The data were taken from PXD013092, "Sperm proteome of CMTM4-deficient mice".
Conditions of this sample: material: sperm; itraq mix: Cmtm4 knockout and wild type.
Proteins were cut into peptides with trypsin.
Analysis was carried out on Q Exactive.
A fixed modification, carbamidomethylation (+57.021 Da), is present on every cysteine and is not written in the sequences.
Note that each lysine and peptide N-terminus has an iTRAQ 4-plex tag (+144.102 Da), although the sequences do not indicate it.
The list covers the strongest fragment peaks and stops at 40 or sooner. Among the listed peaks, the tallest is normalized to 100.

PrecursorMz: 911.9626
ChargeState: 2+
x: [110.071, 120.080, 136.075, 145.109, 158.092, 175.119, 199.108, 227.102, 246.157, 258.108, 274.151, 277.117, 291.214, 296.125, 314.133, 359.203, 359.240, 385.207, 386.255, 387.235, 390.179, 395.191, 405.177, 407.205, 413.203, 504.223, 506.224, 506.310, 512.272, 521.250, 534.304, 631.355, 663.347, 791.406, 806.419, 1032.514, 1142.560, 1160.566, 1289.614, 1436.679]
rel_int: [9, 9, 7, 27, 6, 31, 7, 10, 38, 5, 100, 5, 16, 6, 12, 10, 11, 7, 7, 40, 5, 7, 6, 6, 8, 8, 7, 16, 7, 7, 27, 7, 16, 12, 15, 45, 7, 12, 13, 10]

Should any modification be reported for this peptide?
No, none to report.

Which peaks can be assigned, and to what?
ion	m/z
y(1)	175.12
y(3)	407.21
y(4)	521.25
y(7)	806.42
y(9)	1032.51
y(10)	1160.57
y(11)	1289.61
y(12)	1436.68
b(1)	274.15
b(2)	387.24
b(3)	534.30
b(4)	663.35
b(5)	791.41
y(1)-NH3	158.09
y(3)-NH3	390.18
y(4)-NH3	504.22
y(10)-H2O	1142.56
a(1)	246.16
a(2)	359.24
a(3)	506.31
internal-PE-CO	199.11
internal-PE	227.10
internal-EQ	258.11
internal-FE	277.12
internal-PES-H2O	296.13
internal-PES	314.13
internal-FEQ	405.18
internal-PESV	413.20
internal-PESVV	512.27
imm. F	120.08
intact tag	145.11

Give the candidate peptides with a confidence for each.
EIFEQPESVVNTMR, probability 99%